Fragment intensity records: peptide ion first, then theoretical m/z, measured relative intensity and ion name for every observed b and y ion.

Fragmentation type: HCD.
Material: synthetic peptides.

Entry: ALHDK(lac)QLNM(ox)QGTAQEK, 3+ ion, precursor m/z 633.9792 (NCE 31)
147.113,2.85 y1;185.128,0.22 b2
276.155,1.93 y2;322.187,1.33 b3
381.193,0.69 y7++;383.198,3.23 b6++
404.214,1.83 y3;439.740,0.49 b7++
454.711,1.94 y8++;475.251,0.71 y4
496.762,0.32 b8++;576.299,3.08 y5
632.304,0.33 y11++;633.320,100.00 y6
634.309,84.86 b10++;637.330,1.90 b5
713.343,0.22 b12++;761.379,0.57 y7
765.389,5.46 b6;878.473,2.64 b7
908.414,2.13 y8;992.516,1.98 b8
1022.457,0.76 y9;1139.551,2.10 b9

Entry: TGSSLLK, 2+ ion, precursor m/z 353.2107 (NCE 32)
147.113,37.67 y1;159.076,46.39 b2
230.660,0.10 y4++;246.108,3.92 b3
260.197,26.51 y2;274.176,1.93 y5++
302.687,0.76 y6++;333.140,1.58 b4
373.281,6.68 y3;460.313,15.43 y4
547.345,59.52 y5;559.309,7.31 b6
604.366,100.00 y6

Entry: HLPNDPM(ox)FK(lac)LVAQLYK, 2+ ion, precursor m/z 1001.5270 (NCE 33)
147.113,23.07 y1;251.150,100.00 b2
310.176,18.85 y2;423.260,10.41 y3
551.319,6.62 y4;577.273,14.61 b5
622.356,24.24 y5;641.318,9.61 b10++
713.394,13.40 y11++;721.424,7.98 y6
834.508,8.59 y7;876.455,11.34 y14++
1168.546,7.14 b9;1281.630,11.35 b10
1751.904,10.57 y14

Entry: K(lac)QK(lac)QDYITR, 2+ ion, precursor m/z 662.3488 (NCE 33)
175.119,81.30 y1;276.167,18.31 y2
329.182,37.50 b2;389.251,11.95 y3
498.261,4.77 y7++;529.298,15.42 b3
552.314,30.76 y4;657.357,8.06 b4
667.341,24.93 y5;795.400,41.16 y6
995.516,100.00 y7;1123.574,27.27 y8

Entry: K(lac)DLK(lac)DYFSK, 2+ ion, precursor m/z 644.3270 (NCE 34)
147.113,29.98 y1;234.145,65.67 y2
316.150,100.00 b2;381.213,39.01 y3
429.234,66.11 b3;486.755,4.09 y7++
544.269,44.95 y8++;544.277,44.95 y4
629.350,8.50 b4;659.304,48.85 y5
744.377,13.15 b5;859.420,52.44 y6
907.441,3.45 b6;972.504,57.67 y7
1054.509,2.67 b7;1087.531,56.10 y8

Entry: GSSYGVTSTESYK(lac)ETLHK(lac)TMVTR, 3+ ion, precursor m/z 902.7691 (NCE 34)
145.061,9.28 b2;175.119,43.31 y1
276.167,15.44 y2;375.235,18.80 y3
452.178,8.07 b5;506.276,14.81 y4
551.246,6.12 b6;607.323,46.00 y5
644.340,6.32 y10++;652.294,6.53 b7
744.398,13.87 y11++;807.439,49.02 y6
825.930,17.03 y12++;869.446,24.50 y13++
933.967,11.41 y14++;944.498,100.00 y7
984.491,19.08 y15++;1028.007,28.12 y16++
1057.582,37.35 y8;1078.531,53.96 y17++
1156.576,16.76 y19++;1158.630,71.29 y9
1287.673,63.48 y10;1487.789,49.76 y11
1650.852,17.90 y12;1737.884,14.09 y13

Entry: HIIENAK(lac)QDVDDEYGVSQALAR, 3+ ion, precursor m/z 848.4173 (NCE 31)
175.119,25.44 y1;246.156,33.42 y2
251.150,10.50 b2;279.672,1.30 y5++
304.164,1.91 b5++;323.188,3.45 y6++
359.240,2.09 y3;364.234,20.28 b3
430.277,15.52 y4;439.740,8.52 b7++
493.277,8.03 b4;558.336,14.75 y5
561.283,4.84 b9++;607.320,21.41 b5
610.817,3.75 b10++;645.368,69.43 y6
668.331,2.00 b11++;678.357,33.11 b6
711.847,3.36 y13++;744.436,21.58 y7
801.458,100.00 y8;878.473,67.92 b7
900.408,4.14 b15++;964.521,51.46 y9
993.458,2.20 b17++;1006.532,18.05 b8
1057.487,1.71 b18++;1093.564,14.86 y10
1121.559,16.39 b9;1203.593,1.15 y21++
1208.591,11.44 y11;1220.627,10.45 b10
1323.618,34.52 y12;1335.654,0.76 b11
1422.686,1.25 y13;1450.681,1.19 b12
1537.713,4.32 y14;1579.724,11.74 b13

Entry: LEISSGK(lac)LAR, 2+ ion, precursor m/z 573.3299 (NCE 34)
175.119,91.02 y1;243.134,63.04 b2
246.156,9.41 y2;352.208,3.20 y6++
356.218,2.84 b3;359.240,4.83 y3
443.250,4.07 b4;450.755,5.21 b8++
559.356,2.15 y4;616.378,16.87 y5
703.410,37.18 y6;790.442,100.00 y7
900.504,4.01 b8;903.526,84.42 y8
1032.568,11.75 y9

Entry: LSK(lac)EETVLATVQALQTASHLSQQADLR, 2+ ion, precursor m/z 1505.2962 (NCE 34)
175.119,25.78 y1;201.123,9.74 b2
288.203,100.00 y2;401.239,10.58 b3
403.230,9.07 y3;530.282,27.71 b4
602.326,20.62 y5;659.325,17.64 b5
730.384,14.90 y6;760.372,10.99 b6
817.416,55.08 y7;859.441,18.37 b7
930.500,36.84 y8;972.525,12.79 b8
1043.562,6.63 b9;1067.559,36.55 y9
1076.079,12.12 y20++;1154.591,42.90 y10
1225.628,27.27 y11;1326.676,43.65 y12
1454.735,41.38 y13;1567.819,29.79 y14
1638.856,26.29 y15;1766.914,44.41 y16
1865.983,16.13 y17;1967.031,22.64 y18